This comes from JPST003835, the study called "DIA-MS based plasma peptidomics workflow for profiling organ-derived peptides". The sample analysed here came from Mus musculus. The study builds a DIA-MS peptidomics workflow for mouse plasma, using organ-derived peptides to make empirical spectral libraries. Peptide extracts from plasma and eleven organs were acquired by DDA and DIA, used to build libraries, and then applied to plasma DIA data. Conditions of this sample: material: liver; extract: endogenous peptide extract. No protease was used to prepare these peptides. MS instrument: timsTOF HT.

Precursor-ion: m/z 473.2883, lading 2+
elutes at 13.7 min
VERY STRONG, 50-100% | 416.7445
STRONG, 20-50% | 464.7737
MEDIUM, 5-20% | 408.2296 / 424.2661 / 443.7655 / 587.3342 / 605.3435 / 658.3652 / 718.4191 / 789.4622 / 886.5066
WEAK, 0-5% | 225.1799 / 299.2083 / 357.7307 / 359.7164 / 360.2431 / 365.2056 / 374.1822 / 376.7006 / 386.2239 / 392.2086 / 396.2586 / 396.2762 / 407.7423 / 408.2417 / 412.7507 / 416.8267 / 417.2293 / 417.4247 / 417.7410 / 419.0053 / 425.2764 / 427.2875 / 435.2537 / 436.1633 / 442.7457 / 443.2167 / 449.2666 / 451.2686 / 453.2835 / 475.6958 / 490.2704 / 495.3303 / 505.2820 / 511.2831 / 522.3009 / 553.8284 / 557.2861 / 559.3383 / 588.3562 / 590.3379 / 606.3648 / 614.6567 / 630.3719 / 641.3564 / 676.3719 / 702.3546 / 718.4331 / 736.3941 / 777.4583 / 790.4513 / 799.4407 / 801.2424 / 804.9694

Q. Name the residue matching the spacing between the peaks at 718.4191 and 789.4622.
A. That is a gap of 71.0431, so it matches alanine (A) (residue mass 71.0371).

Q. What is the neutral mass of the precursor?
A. 944.562 Da; that is (m/z − 1.00728) times 2.

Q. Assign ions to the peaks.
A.
* 522.3009 = y4
* 718.4191 = y6
* 359.7164 = y6²⁺
* 789.4622 = y7
* 424.2661 = b4
* 587.3342 = b5
* 658.3652 = b6
* 407.7423 = b7²⁺
* 505.2820 = y4-NH3
* 559.3383 = a5
* 630.3719 = a6
* 464.7737 = parent-NH3²⁺

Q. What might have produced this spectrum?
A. RAPVYARI 99%

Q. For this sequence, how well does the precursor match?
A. The m/z calculates to 473.2851, so the error is +6.8 ppm.